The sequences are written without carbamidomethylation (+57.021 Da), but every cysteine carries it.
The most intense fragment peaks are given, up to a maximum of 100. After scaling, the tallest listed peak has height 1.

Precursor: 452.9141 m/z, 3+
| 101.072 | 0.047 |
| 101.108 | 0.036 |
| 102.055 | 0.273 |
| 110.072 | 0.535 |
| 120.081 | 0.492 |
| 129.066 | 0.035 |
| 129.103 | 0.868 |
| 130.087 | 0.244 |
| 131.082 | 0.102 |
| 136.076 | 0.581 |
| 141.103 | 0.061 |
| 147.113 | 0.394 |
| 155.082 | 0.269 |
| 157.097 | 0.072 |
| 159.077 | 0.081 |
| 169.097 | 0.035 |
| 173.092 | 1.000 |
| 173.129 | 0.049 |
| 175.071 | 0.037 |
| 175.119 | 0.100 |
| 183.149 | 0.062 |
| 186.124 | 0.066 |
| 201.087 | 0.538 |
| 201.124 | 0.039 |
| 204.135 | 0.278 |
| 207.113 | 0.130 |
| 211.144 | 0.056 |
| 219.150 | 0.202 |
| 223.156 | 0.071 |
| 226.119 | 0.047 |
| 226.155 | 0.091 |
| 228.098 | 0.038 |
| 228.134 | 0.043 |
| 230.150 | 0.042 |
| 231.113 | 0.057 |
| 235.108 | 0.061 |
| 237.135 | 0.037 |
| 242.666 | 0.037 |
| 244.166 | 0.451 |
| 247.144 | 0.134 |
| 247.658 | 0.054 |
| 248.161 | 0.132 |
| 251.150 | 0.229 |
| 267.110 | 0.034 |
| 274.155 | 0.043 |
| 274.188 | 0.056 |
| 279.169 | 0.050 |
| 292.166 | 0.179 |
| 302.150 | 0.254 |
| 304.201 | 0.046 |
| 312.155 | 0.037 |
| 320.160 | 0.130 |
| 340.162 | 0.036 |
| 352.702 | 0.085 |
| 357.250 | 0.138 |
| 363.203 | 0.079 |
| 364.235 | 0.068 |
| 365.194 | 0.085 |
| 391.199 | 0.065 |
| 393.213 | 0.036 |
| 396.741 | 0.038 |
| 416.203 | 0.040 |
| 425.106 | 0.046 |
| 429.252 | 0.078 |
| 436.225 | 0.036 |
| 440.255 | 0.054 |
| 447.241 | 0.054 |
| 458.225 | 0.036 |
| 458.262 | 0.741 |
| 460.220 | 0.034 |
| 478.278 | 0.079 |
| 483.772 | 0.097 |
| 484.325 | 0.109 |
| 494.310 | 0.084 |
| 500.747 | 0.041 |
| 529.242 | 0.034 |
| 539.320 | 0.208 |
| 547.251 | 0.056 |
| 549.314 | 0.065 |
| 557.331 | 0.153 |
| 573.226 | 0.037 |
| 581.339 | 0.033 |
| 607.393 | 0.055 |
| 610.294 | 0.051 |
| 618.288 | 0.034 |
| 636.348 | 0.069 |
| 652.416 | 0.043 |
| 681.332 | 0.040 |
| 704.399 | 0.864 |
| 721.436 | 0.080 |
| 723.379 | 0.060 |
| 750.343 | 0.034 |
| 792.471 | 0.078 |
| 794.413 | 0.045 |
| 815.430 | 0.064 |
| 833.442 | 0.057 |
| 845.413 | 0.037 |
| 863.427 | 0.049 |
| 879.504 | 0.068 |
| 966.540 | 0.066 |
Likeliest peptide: (fo)-KYASSANLHLPK (85%); else another sequence or form (15%)
Modifications: formylation on the N-terminus
Molecular formula: C61H97N17O18
Monoisotopic mass: 1355.7197 Da
Error: +0.5 ppm
Intensity explained: 46%
Backbone bonds with an ion: 11 of 11
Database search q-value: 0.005
Measured neutral mass: 1355.720 Da
Peak assignments: 101.108 -> imm K | 110.072 -> imm H | 129.103 -> a_1 | 130.087 -> y_1-NH3 | 131.082 -> int. AS-CO | 136.076 -> imm Y | 147.113 -> y_1 | 157.097 -> b_1 | 159.077 -> int. AS | 175.071 -> int. SS | 183.149 -> int. LP-CO | 207.113 -> int. YA-CO | 211.144 -> int. LP | 223.156 -> int. LH-CO | 226.155 -> y_2-H2O | 228.134 -> int. NL | 235.108 -> int. YA | 244.166 -> y_2 | 247.658 -> y_4^2+ | 251.150 -> int. LH | 292.166 -> a_2 | 302.150 -> b_2-H2O | 304.201 -> y_5^2+ | 320.160 -> b_2 | 357.250 -> y_3 | 363.203 -> a_3 | 364.235 -> int. LHL | 365.194 -> int. NLH | 391.199 -> b_3 | 396.741 -> y_7^2+ | 440.255 -> y_8^2+ | 447.241 -> p-NH3^3+ | 460.220 -> b_4-H2O | 478.278 -> int. NLHL | 483.772 -> y_9^2+ | 494.310 -> y_4 | 500.747 -> b_9^2+ | 547.251 -> b_5-H2O | 607.393 -> y_5 | 618.288 -> b_6-H2O | 721.436 -> y_6 | 750.343 -> b_7 | 792.471 -> y_7 | 845.413 -> b_8-H2O | 863.427 -> b_8 | 879.504 -> y_8 | 966.540 -> y_9

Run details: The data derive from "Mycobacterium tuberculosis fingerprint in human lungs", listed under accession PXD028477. The study covers Homo sapiens and Mycobacterium tuberculosis H37Rv. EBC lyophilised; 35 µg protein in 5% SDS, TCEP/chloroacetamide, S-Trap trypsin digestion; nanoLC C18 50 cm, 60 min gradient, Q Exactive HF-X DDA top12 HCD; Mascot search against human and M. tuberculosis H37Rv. The sample: material: exhaled breath condensate; extract: total protein, trypsin digest. Proteolysis was carried out with trypsin. Acquired on Q Exactive HF-X.